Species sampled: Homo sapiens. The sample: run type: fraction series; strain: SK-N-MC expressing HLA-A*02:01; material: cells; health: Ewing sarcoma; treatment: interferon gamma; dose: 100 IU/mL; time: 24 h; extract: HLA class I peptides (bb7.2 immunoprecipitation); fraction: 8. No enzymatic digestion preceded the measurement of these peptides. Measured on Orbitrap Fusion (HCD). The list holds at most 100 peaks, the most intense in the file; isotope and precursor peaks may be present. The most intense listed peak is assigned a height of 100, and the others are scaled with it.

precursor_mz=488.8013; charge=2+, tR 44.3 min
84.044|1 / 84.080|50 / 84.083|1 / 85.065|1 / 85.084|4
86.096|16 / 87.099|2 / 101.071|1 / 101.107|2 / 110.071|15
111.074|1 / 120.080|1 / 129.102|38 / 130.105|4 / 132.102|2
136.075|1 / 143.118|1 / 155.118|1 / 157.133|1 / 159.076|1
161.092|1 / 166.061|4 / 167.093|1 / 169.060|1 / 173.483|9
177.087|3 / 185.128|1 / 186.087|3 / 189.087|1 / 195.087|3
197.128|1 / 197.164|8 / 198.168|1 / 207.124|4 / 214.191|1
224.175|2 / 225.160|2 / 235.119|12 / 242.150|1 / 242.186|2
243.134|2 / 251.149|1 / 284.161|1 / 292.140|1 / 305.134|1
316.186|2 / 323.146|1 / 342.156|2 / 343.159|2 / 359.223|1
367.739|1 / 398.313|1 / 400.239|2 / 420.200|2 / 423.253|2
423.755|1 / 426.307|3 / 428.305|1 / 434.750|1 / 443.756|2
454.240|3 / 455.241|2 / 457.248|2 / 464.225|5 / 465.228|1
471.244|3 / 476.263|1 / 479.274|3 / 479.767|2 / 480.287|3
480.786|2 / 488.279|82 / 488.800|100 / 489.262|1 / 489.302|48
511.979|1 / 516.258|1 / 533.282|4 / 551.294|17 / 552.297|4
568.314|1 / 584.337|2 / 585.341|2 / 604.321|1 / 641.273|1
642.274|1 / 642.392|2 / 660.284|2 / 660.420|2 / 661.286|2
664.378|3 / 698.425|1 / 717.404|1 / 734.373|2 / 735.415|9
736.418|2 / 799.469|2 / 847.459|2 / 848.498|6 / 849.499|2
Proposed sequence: KIALPHGQL [99%]
Modified residues: none | Chemical formula: C45H77N13O11 | Calculated monoisotopic mass: 975.5866 Da | Mass error: +1.5 ppm | Bonds covered: 8 of 8 | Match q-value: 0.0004 | From protein: Proline-rich nuclear receptor coactivator 1 (PNRC1, Q12796) | Protein positions: 191-199
Ion assignments:
ion	m/z
y1	132.102
y4	454.240
y5	551.294
y6	664.378
y7	735.415
y8	848.498
b2	242.186
b4	426.307
b6	660.420
b7(2+)	359.223
b8(2+)	423.253
y2-H2O	242.150
y2-NH3	243.134
b2-H2O	224.175
b2-NH3	225.160
a1	101.107
a2	214.191
a4	398.313
prec-NH3(2+)	480.287
prec(2+)	488.800
internal PHG	292.140
internal HGQ	323.146
internal PHGQ	420.200
immonium Q-NH3	84.044
immonium K-NH3	84.080
immonium L/I	86.096
immonium Q	101.071
immonium H	110.071
immonium K-NH3 M+1	85.084
immonium L/I M+1	87.099
immonium H M+1	111.074
b8(2+) M+1	423.755
y4 M+1	455.241
prec-NH3(2+) M+1	480.786
prec(2+) M+1	489.302
y5 M+1	552.297
y7 M+1	736.418
y8 M+1	849.499